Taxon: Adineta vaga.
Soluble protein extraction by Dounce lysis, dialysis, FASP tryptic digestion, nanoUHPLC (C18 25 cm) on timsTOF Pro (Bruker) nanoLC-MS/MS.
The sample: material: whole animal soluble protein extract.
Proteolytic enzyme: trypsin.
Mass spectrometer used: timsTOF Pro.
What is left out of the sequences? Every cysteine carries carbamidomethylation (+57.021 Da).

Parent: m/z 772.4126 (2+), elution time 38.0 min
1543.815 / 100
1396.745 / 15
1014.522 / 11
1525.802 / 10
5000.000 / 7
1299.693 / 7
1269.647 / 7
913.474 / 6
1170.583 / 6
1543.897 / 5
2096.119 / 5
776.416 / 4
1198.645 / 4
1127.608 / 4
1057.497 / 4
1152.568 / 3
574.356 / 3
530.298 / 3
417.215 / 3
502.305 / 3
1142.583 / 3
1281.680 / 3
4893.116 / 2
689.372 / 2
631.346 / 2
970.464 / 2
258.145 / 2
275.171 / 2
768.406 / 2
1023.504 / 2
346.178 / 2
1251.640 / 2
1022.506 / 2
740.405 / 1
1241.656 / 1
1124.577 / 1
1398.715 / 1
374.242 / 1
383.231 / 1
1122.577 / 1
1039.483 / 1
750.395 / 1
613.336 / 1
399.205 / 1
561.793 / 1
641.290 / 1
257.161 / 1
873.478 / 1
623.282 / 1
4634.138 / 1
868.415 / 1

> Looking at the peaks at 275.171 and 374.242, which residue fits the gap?
Between the peaks lies a gap of 99.071, matching valine (V), for which the residue mass is 99.068.

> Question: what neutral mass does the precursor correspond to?
1542.811 Da, from (m/z − 1.00728) × 2.

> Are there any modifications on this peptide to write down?
The answer is no.

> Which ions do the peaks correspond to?
275.171 y2 | 374.242 y3 | 574.356 y5 | 776.416 y7 | 913.474 y8 | 1014.522 y9 | 1127.608 y10 | 1198.645 y11 | 1299.693 y12 | 1396.745 y13 | 346.178 b3 | 417.215 b4 | 530.298 b5 | 631.346 b6 | 768.406 b7 | 970.464 b9 | 1057.497 b10 | 1170.583 b11 | 1269.647 b12 | 257.161 y2-H2O | 258.145 y2-NH3 | 1281.680 y12-H2O | 399.205 b4-H2O | 613.336 b6-H2O | 750.395 b7-H2O | 1039.483 b10-H2O | 1152.568 b11-H2O | 1251.640 b12-H2O | 502.305 a5 | 1142.583 a11 | 1241.656 a12 | 1543.815 parent | 383.231 int PTAI

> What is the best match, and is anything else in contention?
FPTAITHSDSLVQK
Estimated probability: 0.99

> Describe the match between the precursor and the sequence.
The error is +4.2 ppm, given a calculated m/z of 772.4094.

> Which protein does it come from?
Ribosomal protein (EDS130_LOCUS5984, A0A813UB43, Adineta ricciae), residues 135 to 148 (other genes whose proteins hold it: 3).